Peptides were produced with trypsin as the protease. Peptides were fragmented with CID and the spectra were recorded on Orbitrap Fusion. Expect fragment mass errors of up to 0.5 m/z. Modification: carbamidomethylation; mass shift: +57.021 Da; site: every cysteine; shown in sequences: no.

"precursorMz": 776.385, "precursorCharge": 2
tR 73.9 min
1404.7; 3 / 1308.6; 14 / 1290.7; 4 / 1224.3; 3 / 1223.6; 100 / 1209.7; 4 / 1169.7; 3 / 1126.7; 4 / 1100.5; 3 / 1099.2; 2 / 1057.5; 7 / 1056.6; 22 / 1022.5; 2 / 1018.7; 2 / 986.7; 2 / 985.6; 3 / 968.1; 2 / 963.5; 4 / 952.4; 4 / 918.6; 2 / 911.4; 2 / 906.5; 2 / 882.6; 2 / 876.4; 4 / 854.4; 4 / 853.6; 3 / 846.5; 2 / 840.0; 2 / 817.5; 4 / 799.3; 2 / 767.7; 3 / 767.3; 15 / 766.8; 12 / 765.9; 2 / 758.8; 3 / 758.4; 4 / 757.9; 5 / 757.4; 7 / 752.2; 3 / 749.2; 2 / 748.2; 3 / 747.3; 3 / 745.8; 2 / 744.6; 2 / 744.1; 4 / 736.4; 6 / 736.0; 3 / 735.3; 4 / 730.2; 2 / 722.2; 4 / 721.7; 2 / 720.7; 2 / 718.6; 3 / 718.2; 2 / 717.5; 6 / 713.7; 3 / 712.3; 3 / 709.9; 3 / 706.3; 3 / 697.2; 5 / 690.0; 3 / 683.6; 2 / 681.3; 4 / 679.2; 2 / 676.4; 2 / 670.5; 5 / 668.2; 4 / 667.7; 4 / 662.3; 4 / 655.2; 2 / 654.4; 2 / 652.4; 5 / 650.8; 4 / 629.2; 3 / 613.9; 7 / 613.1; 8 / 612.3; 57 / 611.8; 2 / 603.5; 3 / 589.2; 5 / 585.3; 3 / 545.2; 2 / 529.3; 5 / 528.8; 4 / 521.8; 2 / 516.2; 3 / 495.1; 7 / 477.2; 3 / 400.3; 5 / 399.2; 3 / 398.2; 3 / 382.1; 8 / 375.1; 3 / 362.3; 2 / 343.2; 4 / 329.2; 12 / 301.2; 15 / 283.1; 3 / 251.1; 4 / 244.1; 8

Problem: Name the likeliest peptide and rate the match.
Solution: ASGIPYSEM(ox)SIGVPK, probability 0.99

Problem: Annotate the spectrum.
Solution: 244.1 (y2), 301.2 (a4), 329.2 (b4), 343.2 (y3), 398.2 (a5), 400.3 (y4), 589.2 (b6), 612.3 (y11²⁺), 676.4 (b7), 767.3 (precursor-H2O²⁺), 876.4 (y8), 952.4 (b9), 963.5 (y9), 1223.6 (y11), 1290.7 (b13-H2O), 1308.6 (b13)